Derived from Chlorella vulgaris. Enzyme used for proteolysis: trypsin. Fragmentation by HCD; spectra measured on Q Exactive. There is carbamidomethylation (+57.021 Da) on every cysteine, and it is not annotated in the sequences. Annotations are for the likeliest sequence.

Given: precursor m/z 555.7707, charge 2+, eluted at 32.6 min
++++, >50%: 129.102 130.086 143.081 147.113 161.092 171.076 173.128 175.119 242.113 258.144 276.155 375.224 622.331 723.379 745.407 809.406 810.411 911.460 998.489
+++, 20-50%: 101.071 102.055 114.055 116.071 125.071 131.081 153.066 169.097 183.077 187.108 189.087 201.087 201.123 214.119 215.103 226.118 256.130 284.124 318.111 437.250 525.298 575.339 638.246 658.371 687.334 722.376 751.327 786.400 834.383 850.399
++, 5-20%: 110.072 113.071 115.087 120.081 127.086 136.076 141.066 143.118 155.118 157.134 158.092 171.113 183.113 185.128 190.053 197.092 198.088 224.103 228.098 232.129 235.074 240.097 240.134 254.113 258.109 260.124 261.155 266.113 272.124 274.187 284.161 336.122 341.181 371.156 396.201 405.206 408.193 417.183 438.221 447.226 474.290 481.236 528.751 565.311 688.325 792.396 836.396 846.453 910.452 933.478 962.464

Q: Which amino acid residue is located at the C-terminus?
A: Lysine, written K.

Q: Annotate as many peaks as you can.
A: y1 +K at 147.113, y2 +E at 276.155, y3 +V at 375.224, y4 +V at 474.290, y5 +T at 575.339, y6 +M(ox) at 722.376, y7 +S at 809.406, y7 2+ at 405.206, y8 +T at 910.452, b1 +(ac)-A at 114.055, b2 +S at 201.087, y1-H2O at 129.102, y1-NH3 at 130.086, y2-H2O at 258.144, y7-CH4SO at 745.407, y7-H2O 2+ at 396.201, y8-CH4SO at 846.453, b2-H2O at 183.077, b3-H2O at 284.124, b4-H2O at 371.156, internal-TSM(ox)-H2O at 318.111, internal-TSM(ox) at 336.122, internal-M(ox)TVV at 447.226, imm E at 102.055

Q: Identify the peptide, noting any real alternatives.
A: (ac)-ASTSM(ox)TVVEK
Confidence: 99%
Not ruled out: none close
Probable co-eluting peptide: LSTSTGQYVR (2+, m/z 556.29): y1 at 175.119, b2 at 201.123, y2 at 274.187, y3 at 437.250, y4 at 565.311, y5 at 622.331, y6 at 723.379, y7 at 810.411, y8 at 911.460, y9 at 998.489